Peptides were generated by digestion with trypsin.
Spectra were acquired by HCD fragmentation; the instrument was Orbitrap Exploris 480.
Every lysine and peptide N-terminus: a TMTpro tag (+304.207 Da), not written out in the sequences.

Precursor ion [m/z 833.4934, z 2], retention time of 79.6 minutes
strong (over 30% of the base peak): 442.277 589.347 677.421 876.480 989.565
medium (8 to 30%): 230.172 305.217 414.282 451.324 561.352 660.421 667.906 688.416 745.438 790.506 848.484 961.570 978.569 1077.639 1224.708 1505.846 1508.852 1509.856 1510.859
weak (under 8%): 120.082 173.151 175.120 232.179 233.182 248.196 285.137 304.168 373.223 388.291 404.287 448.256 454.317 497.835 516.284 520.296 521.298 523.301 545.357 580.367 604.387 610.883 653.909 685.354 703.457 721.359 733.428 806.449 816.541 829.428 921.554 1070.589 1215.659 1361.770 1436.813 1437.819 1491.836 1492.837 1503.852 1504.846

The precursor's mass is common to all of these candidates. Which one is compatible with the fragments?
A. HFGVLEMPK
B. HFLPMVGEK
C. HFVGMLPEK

C, sequence HFVGMLPEK.

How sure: very strong
Peak labels: 677.421 = y3; 442.277 = b1; 876.480 = b5; 589.347 = b2; 989.565 = b6; 688.416 = b3; 745.438 = b4; 451.324 = y1; 414.282 = a1; 978.569 = y6; 305.217 = intact tag; 790.506 = y4; 561.352 = a2; 848.484 = a5; 1077.639 = y7; 660.421 = a3; 1224.708 = y8; 961.570 = a6; 1215.659 = b8; 580.367 = y2; 921.554 = y5; 120.082 = imm. F; 373.223 = b4++; 304.168 = FVG internal